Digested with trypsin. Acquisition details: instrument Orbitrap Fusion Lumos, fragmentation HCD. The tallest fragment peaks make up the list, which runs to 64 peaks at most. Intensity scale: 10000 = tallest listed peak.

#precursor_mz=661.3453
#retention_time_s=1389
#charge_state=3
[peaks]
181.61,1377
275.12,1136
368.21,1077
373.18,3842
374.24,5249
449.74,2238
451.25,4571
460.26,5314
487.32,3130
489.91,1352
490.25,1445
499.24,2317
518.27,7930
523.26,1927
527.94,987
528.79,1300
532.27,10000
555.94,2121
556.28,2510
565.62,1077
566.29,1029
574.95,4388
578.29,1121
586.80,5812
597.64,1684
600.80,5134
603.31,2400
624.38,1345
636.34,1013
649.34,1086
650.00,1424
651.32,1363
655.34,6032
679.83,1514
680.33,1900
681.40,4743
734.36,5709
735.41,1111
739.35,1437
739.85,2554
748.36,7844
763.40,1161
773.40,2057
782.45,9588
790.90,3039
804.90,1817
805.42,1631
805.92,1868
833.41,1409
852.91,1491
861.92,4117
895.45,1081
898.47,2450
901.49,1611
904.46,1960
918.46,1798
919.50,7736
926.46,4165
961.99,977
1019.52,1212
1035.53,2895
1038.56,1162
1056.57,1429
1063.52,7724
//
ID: RTDKVYYHHTGHIGGIK (0.99)
Modified residues: none
Elemental formula: C89H136N28O24
Calculated monoisotopic mass: 1981.0282 Da
Error: -7.1 ppm
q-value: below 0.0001
Observed mass: 1981.014 Da
Residues the ladder does not order: R1-D3, K4-Y6
What each peak is: y4 at 374.24; y5 at 487.32; y6 at 624.38; y7 at 681.40; y8 at 782.45; y9 at 919.50; y9^2 at 460.26; y10 at 1056.57; y10^2 at 528.79; b3 at 373.18; b6 at 763.40; b7 at 926.46; b8 at 1063.52; b8^2 at 532.27; b9^2 at 600.80; b10^2 at 651.32; b11^2 at 679.83; b12^2 at 748.36; b13^2 at 804.90; b14^2 at 833.41; b15^2 at 861.92; b16^2 at 918.46; y9-H2O at 901.49; y9-H2O^2 at 451.25; y10-H2O at 1038.56; y16-H2O^2 at 904.46; b8-H2O^2 at 523.26; b12-H2O^2 at 739.35; b12-NH3^2 at 739.85; b15-H2O^2 at 852.91; a6 at 735.41; a7 at 898.47; a8 at 1035.53; precursor-H2O^3 at 655.34; internal HH at 275.12; b11^2 13C at 680.33